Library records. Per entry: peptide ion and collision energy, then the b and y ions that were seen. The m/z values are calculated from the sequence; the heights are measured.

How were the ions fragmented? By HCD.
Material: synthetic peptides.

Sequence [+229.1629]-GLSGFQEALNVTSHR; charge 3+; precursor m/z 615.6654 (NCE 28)
175.12;11.1 y1+
399.21;11.1 y3+
413.73;11.1 y7++
449.25;11.1 y8++
500.26;66.7 y4+
544.33;55.6 b4+
599.33;33.3 y5+
691.40;55.6 b5+
713.37;100.0 y6+
819.46;22.2 b6+
826.45;44.4 y7+
897.49;22.2 y8+
948.50;22.2 b7+
1019.54;33.3 b8+
1026.53;22.2 y9+
1132.62;11.1 b9+

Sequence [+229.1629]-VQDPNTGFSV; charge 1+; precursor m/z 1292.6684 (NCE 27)
329.24;6.0 b1+
457.30;11.0 b2+
572.32;100.0 b3+
669.38;1.0 b4+
721.35;10.0 y7+
783.42;7.0 b5+
836.38;2.0 y8+
884.47;9.0 b6+
941.49;6.0 b7+
964.44;3.0 y9+
1088.56;13.0 b8+
1175.59;11.0 b9+

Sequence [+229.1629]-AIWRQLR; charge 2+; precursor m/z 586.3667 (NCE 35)
175.12;100.0 y1+
288.20;12.0 y2+
301.21;32.0 b1+
378.74;16.0 b4++
414.29;30.0 b2+
416.26;11.0 y3+
436.27;7.0 y6++
442.77;6.0 b5++
499.31;19.0 b6++
600.37;12.0 b3+
756.47;11.0 b4+
758.44;10.0 y5+
871.53;6.0 y6+
884.53;8.0 b5+

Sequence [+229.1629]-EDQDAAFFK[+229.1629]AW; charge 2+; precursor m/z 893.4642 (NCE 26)
359.21;23.0 b1+
474.24;81.0 b2+
602.30;13.0 b3+
633.39;22.0 y3+
717.33;100.0 b4+
755.90;38.0 b9++
780.46;20.0 y4+
788.36;19.0 b5+
791.42;29.0 b10++
859.40;31.0 b6+
927.53;16.0 y5+
998.57;10.0 y6+
1006.47;21.0 b7+
1069.60;51.0 y7+
1153.54;15.0 b8+
1184.63;12.0 y8+
1312.69;16.0 y9+
1427.72;10.0 y10+

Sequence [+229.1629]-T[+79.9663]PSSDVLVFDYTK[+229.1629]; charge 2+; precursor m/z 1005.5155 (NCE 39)
376.28;57.0 y1+
411.18;65.0 b1+
477.32;37.0 y2+
595.27;2.0 b3+
640.39;100.0 y3+
708.38;2.0 y10++
755.41;30.0 y4+
797.33;8.0 b5+
800.43;2.0 y12++
896.40;5.0 b6+
902.48;51.0 y5+
1001.55;27.0 y6+
1009.48;3.0 b7+
1108.55;2.0 b8+
1114.63;21.0 y7+
1213.70;15.0 y8+
1328.73;2.0 y9+
1415.76;4.0 y10+
1502.79;4.0 y11+
1599.85;23.0 y12+

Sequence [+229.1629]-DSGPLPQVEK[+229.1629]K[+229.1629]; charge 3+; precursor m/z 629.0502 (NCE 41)
345.20;54.0 b1+
367.27;17.0 y2++
376.28;38.0 y1+
431.79;8.0 y3++
432.23;32.0 b2+
481.33;11.0 y4++
489.25;100.0 b3+
545.36;5.0 y5++
586.30;32.0 b4+
593.88;86.0 y6++
650.42;3.0 y7++
698.95;8.0 y8++
699.39;94.0 b5+
727.46;6.0 y9++
733.53;18.0 y2+
770.98;12.0 y10++
796.44;2.0 b6+
862.58;24.0 y3+
924.50;20.0 b7+
961.64;17.0 y4+
1023.57;8.0 b8+
1089.70;6.0 y5+
1152.61;8.0 b9+
1186.76;37.0 y6+
1299.84;4.0 y7+

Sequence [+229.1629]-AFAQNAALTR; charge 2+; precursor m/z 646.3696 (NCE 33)
175.12;100.0 y1+
276.17;12.0 y2+
301.21;78.0 b1+
389.25;6.0 y3+
448.28;44.0 b2+
460.29;10.0 y4+
519.31;33.0 b3+
531.32;10.0 y5+
645.37;20.0 y6+
647.37;82.0 b4+
761.41;23.0 b5+
773.43;18.0 y7+
832.45;26.0 b6+
844.46;30.0 y8+
903.49;52.0 b7+
991.53;49.0 y9+
1016.57;20.0 b8+
1117.62;13.0 b9+

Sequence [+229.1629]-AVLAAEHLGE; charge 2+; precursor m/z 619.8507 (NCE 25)
148.06;1.0 y1+
205.08;1.0 y2+
318.17;6.0 y3+
400.28;2.0 b2+
455.22;9.0 y4+
461.27;100.0 b7++
513.36;2.0 b3+
517.81;80.0 b8++
546.32;32.0 b9++
584.27;2.0 y5+
584.40;3.0 b4+
655.30;1.0 y6+
655.43;5.0 b5+
784.48;21.0 b6+
921.54;5.0 b7+

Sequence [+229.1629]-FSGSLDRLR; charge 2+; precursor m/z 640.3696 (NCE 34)
175.12;90.0 y1+
288.20;61.0 y2+
377.24;43.0 b1+
444.30;66.0 y3+
464.27;19.0 b2+
496.77;33.0 b7++
521.29;20.0 b3+
553.31;37.0 b8++
608.32;75.0 b4+
721.41;23.0 b5+
816.47;4.0 y7+
836.44;100.0 b6+
903.50;11.0 y8+
992.54;10.0 b7+

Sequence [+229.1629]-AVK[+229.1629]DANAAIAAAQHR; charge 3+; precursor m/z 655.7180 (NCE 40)
175.12;98.0 y1+
301.21;54.0 b1+
312.18;10.0 y2+
379.27;6.0 b3++
400.28;19.0 b2+
436.78;100.0 b4++
440.24;6.0 y3+
472.30;16.0 b5++
511.27;12.0 y4+
529.32;76.0 b6++
564.84;58.0 b7++
582.31;20.0 y5+
600.36;80.0 b8++
653.35;41.0 y6+
656.90;36.0 b9++
692.42;35.0 b10++
727.94;18.0 b11++
763.46;6.0 b12++
766.43;29.0 y7+
783.44;5.0 y13++
832.97;8.0 y14++
837.47;17.0 y8+
872.56;5.0 b4+
896.02;16.0 b14++
908.51;13.0 y9+
1022.55;8.0 y10+
1093.59;26.0 y11+
1128.68;4.0 b7+
1208.61;8.0 y12+

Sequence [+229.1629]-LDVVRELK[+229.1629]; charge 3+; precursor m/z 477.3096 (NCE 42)
343.25;12.0 b1+
376.28;41.0 y1+
387.76;3.0 y4++
406.76;9.0 b5++
437.29;3.0 y5++
458.28;100.0 b2+
471.28;6.0 b6++
486.82;39.0 y6++
489.36;27.0 y2+
527.83;2.0 b7++
544.34;9.0 y7++
557.35;47.0 b3+
618.40;23.0 y3+
656.42;12.0 b4+
774.50;1.0 y4+